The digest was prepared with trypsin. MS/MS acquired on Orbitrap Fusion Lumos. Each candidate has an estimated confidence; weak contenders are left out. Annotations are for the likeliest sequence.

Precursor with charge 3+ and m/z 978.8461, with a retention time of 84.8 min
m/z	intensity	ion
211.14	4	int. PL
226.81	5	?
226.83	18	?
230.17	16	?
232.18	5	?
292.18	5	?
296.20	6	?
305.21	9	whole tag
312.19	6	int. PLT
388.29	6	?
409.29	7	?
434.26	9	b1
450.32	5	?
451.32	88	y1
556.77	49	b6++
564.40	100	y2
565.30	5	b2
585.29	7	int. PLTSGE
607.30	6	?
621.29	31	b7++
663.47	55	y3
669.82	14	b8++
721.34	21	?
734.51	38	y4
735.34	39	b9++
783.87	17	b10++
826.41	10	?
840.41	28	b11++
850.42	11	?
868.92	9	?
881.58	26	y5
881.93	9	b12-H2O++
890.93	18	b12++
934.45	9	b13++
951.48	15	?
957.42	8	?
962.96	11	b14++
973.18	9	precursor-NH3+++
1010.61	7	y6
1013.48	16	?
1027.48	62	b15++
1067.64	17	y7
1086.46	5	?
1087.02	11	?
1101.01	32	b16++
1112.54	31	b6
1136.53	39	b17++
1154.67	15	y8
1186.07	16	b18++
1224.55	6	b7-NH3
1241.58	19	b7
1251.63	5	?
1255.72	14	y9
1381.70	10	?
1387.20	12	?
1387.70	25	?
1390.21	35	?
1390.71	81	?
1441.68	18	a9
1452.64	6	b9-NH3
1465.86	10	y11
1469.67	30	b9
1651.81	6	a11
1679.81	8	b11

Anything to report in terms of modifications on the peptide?
Reportable modification: yes; a TMTpro tag on the N-terminus and a TMTpro tag on K20.

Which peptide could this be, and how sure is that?
[TMTpro]-EMFREDEPMPLTSGEFAVLK[TMTpro] - 99%

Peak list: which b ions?
b1, b2, b6, b7, b8, b9, b10, b11, b12, b13, b14, b15, b16, b17 and b18.